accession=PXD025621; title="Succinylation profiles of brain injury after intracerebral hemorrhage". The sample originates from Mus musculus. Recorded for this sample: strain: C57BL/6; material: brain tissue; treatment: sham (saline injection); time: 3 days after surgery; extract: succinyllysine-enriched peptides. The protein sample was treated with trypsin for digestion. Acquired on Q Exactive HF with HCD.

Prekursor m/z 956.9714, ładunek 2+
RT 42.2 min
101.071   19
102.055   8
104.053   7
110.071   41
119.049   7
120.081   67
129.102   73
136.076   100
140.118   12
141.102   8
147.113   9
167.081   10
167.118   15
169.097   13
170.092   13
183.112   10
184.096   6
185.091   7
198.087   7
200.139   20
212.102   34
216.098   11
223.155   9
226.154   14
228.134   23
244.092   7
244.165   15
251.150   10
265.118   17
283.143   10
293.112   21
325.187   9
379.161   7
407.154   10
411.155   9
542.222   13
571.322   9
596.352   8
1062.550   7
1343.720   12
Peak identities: 147.113: y1, 1062.550: y8, 1343.720: y11, 293.112: b2, 407.154: b4, 129.102: y1-H2O, 265.118: a2, 379.161: a4, 244.092: EGG internal, 102.055: imm(E), 104.053: imm(M), 136.076: imm(Y)
Ranking:
* YEGGYPALTEVMNK(+100.02)LK: 0.85
Chemical formula: C86H133N19O28S | Precursor mass error: -0.3 ppm | Cleavages seen: 5 of 15 | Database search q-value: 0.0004 | From protein: Protein NipSnap homolog 2 (Nipsnap2, O55126) | Organism: Mus musculus | Observed mass: 1911.928 Da | Order not fixed by the main ion series: Y1-E2, P6-L8, T9-L15